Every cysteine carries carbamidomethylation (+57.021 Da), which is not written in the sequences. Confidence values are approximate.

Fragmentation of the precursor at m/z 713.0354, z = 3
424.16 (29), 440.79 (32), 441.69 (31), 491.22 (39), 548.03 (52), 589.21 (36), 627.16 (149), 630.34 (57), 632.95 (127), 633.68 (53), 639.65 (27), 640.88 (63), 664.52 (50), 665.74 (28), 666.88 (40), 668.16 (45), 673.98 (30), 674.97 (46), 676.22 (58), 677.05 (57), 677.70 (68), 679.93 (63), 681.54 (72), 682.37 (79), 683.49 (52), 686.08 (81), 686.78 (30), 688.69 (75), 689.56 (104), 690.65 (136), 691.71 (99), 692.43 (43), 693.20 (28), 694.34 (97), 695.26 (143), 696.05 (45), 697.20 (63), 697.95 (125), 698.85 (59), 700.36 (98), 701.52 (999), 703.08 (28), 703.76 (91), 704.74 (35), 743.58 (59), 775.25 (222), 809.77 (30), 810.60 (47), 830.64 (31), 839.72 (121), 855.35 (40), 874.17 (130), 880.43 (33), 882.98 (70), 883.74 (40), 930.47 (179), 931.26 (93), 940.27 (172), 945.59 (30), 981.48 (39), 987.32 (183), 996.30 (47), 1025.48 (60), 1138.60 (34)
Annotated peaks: 630.34: y_5, 743.58: y_6, 880.43: y_7, 981.48: y_8, 548.03: y_9 2+, 632.95: y_11 2+, 701.52: y_12 2+, 775.25: y_13 2+, 839.72: y_14 2+, 940.27: y_16 2+, 697.95: b_12 2+, 855.35: b_7-H2O, 874.17: b_15-H2O 2+ or y_15-H2O 2+, 930.47: b_8 or b_16-H2O 2+
Proposed peptide: EENSEFHGILTHLEQLIK, probability 99%
PTMs: none | Bond coverage: 10 of 17 | Protein match: Exocyst complex component EXO70 (EXO70, P19658) | Position in protein: 122-139

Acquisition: The sample is from Saccharomyces cerevisiae. Experimental condition: material: daughter cells; treatment: alpha-factor synchronization; time: one cell cycle after G1 release; fraction: fraction 5. The sample was digested using trypsin. The data come from LTQ Orbitrap. Low-resolution MS/MS; allow 0.5 m/z on fragment masses.